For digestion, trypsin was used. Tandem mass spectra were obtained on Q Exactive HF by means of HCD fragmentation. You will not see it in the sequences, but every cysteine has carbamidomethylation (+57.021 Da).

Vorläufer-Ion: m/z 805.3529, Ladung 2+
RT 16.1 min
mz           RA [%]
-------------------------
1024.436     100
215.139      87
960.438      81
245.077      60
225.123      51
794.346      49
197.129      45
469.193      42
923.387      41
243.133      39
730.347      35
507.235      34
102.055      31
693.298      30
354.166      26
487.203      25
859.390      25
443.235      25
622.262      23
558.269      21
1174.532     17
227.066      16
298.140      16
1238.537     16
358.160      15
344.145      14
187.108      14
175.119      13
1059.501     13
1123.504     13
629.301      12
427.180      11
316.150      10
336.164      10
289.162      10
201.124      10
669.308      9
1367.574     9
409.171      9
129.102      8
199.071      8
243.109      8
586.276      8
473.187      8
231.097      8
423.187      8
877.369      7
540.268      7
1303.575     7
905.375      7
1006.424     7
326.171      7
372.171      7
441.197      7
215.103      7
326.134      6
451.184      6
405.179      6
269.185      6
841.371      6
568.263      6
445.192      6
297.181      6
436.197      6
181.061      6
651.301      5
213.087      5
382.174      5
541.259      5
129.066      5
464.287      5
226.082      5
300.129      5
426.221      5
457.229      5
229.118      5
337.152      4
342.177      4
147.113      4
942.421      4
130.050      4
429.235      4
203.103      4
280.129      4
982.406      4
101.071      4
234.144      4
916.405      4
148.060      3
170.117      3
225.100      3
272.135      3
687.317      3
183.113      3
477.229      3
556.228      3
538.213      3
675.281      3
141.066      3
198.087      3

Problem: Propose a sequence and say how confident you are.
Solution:
1. ELEDVTETADAM[Oxidation]NR (prob. 0.99)

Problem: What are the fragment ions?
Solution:
102.055 a_1
175.119 y_1
183.113 internal VT-H2O
187.108 internal DV-CO
201.124 internal VT
203.103 internal TE-CO
213.087 internal TE-H2O
215.103 internal DV
215.139 a_2
225.123 b_2-H2O
227.066 internal ED-H2O
231.097 internal TE
243.133 b_2
245.077 internal ED
272.135 y_2-NH3
289.162 y_2
298.140 internal DVT-H2O
316.150 internal DVT
326.134 internal EDV-H2O
344.145 internal EDV
354.166 b_3-H2O
358.160 internal LED
436.197 y_3
443.235 y_4-CH4SO
445.192 internal EDVT
457.229 internal LEDV
469.193 b_4-H2O
487.203 b_4
507.235 y_4
568.263 b_5-H2O
586.276 b_5
622.262 y_5
629.301 y_6-CH4SO
669.308 b_6-H2O
687.317 b_6
693.298 y_6
730.347 y_7-CH4SO
794.346 y_7
859.390 y_8-CH4SO
905.375 y_8-H2O
923.387 y_8
960.438 y_9-CH4SO
1006.424 y_9-H2O
1024.436 y_9
1059.501 y_10-CH4SO
1123.504 y_10
1174.532 y_11-CH4SO
1238.537 y_11
1303.575 y_12-CH4SO
1367.574 y_12

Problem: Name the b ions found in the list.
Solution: b2, b4, b5 and b6.